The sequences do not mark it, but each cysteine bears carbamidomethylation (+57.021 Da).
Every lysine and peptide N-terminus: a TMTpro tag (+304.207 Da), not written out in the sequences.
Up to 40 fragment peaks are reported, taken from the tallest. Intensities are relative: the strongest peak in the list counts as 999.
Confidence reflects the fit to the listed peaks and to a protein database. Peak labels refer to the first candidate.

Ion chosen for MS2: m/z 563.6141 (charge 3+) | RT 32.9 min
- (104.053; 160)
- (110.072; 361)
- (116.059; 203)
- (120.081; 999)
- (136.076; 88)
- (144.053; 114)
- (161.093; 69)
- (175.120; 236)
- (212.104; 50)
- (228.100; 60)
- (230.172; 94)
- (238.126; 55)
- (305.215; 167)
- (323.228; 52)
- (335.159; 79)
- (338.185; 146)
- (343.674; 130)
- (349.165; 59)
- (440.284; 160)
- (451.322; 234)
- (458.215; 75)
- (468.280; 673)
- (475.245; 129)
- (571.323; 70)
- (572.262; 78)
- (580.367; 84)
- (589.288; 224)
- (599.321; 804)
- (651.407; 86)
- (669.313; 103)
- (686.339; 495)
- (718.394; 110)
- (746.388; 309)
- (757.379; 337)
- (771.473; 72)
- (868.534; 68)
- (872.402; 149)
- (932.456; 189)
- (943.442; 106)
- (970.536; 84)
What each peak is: y1 at 175.120 | y2 at 338.185 | y3 at 475.245 | y3^2+ at 238.126 | y4 at 589.288 | y5 at 686.339 | y5^2+ at 343.674 | y6 at 757.379 | y7 at 872.402 | y8 at 943.442 | b1 at 468.280 | b2 at 599.321 | b3 at 746.388 | b5 at 932.456 | y3-NH3 at 458.215 | y4-NH3 at 572.262 | y5-NH3 at 669.313 | y5-NH3^2+ at 335.159 | a1 at 440.284 | a2 at 571.323 | a3 at 718.394 | int PN at 212.104 | int PNH at 349.165 | immonium M at 104.053 | immonium H at 110.072 | immonium F at 120.081 | immonium Y at 136.076 | whole tag at 305.215
Possible identities:
1. YMFADAPNHYR	99%
Elemental formula: C71[13C]7H110N18[15N]2O20S | Theoretical neutral mass: 1687.8102 Da | Bond coverage: 10 of 10 | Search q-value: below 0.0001 | From protein: TBC1 domain family, member 22B (Tbc1d22b, Q80VE5) | Residues: 494-504 | Neutral mass: 1687.820 Da | Stretches of unproven order: none

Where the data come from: Species sampled: Mus musculus. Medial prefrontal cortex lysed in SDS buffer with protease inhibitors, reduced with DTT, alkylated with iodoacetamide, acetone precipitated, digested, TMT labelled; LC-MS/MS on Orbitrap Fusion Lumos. Experimental condition: material: medial prefrontal cortex. enzyme=trypsin. Run on Orbitrap Fusion Lumos.